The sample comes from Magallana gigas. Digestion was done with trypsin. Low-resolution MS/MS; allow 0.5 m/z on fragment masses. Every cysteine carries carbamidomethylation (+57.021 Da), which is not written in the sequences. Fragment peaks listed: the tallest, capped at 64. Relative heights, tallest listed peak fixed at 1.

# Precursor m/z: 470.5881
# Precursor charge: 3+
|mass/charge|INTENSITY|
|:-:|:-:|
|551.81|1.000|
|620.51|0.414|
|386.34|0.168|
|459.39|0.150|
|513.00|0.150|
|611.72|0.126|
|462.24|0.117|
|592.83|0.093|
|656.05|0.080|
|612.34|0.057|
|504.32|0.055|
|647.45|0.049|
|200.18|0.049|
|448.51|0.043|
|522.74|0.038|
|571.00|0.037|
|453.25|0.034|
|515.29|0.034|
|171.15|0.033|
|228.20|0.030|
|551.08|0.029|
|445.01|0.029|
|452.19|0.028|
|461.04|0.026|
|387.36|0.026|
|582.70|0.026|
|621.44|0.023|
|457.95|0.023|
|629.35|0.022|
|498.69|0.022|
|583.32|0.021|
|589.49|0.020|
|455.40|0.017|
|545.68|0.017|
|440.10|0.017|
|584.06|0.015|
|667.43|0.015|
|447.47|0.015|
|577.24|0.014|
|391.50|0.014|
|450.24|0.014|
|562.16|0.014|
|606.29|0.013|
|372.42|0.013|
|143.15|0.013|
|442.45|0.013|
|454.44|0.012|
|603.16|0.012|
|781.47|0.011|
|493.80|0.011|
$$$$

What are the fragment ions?
386.34 y3 +PNR | 515.29 y4 +E | 629.35 y5 +N | 571.00 y10++ | 620.51 y11++ +V | 656.05 y12++ +A | 171.15 b2 +VA | 448.51 b9++ | 513.00 b10++ +E | 611.72 y11-H2O++ or y11-NH3++ | 387.36 y3 13C

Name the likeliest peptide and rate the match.
VAVKPATNNEPNR
Assignment confidence: 99%